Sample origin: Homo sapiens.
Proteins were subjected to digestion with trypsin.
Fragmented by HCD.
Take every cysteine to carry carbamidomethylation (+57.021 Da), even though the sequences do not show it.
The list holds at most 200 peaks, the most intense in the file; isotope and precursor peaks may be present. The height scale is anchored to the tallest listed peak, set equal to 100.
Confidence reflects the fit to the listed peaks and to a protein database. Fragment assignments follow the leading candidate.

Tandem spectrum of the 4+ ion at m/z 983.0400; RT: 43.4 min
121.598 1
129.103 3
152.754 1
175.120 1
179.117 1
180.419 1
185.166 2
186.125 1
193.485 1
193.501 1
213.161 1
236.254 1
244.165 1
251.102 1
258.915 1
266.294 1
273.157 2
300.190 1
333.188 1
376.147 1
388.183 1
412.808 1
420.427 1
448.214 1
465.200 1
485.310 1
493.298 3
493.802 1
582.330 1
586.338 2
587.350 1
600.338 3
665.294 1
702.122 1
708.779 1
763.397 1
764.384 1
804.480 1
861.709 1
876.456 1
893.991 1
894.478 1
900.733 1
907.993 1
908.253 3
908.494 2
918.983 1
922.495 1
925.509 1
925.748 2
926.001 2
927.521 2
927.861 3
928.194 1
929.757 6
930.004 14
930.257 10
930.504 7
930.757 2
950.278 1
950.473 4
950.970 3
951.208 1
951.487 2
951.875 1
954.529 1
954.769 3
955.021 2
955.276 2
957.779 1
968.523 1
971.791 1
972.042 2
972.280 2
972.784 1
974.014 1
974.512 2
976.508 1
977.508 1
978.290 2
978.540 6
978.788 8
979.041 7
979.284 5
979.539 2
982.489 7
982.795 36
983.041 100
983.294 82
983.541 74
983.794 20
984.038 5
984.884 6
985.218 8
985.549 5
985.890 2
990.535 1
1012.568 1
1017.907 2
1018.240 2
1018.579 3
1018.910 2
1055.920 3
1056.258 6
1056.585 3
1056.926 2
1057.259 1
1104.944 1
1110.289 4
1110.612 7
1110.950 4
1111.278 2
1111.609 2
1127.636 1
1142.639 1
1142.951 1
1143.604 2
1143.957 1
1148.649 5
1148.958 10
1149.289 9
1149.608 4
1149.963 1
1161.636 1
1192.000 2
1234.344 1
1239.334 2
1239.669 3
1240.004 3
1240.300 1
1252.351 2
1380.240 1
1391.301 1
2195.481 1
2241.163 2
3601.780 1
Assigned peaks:
- precursor 4+, 983.041
- precursor 4+ iso1, 983.294
- precursor 4+ iso2, 983.541
- precursor 4+ iso3, 983.794
- y34 4+, 930.004
- y31 3+, 1148.958
- y34 4+ iso1, 930.257
- y31 3+ iso1, 1149.289
- precursor-NH3 4+, 978.788
- precursor-NH3 4+ iso1, 979.041
- y34 4+ iso2, 930.504
- precursor-H2O 4+, 978.540
- precursor-NH3 4+ iso2, 979.284
- y8 2+, 493.298
- b6, 600.338
- y35 4+, 954.769
- y10 2+, 586.338
- a2, 185.166
- y34 4+ iso3, 930.757
- y35 4+ iso2, 955.276
- y35 4+ iso1, 955.021
- b35 3+, 1252.351
- SGK internal, 273.157
- precursor-NH3 4+ iso3, 979.539
- b17-NH3 2+, 893.991
- b2, 213.161
- b9, 976.508
- b7, 763.397
- y25 2+, 1391.301
- y8 2+ iso1, 493.802
- SGKD internal, 388.183
- y1, 175.120
- b5, 485.310
- b9 iso1, 977.508
- b6-H2O, 582.330
- b3, 300.190
Sequence: IVSGKDYNVTAN[+0.9840]SKLVIITAGARQQEGESRLNLVQR (prob. 0.25) or IVSGKDYNVTANSKLVIITAGARQ[+0.9840]QEGESRLNLVQR (prob. 0.20) or IVSGKDYNVTANSKLVIITAGARQQ[+0.9840]EGESRLNLVQR (prob. 0.20) or IVSGKDYNVTANSKLVIITAGARQQEGESRLNLVQR isolated at M+1 (prob. 0.20)
Neutral mass: 3928.131 Da